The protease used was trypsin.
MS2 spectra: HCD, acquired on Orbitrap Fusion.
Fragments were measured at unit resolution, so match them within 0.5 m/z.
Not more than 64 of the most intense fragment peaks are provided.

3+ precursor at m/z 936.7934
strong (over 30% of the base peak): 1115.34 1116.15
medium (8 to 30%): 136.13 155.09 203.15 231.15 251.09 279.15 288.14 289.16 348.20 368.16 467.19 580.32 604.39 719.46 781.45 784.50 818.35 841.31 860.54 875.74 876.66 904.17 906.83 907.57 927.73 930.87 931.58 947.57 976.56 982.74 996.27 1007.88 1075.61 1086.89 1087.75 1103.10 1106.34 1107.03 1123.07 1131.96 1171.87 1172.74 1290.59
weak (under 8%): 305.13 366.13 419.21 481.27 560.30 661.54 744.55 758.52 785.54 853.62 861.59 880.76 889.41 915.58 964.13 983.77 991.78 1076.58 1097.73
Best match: no reliable match
Observed mass: 2807.358 Da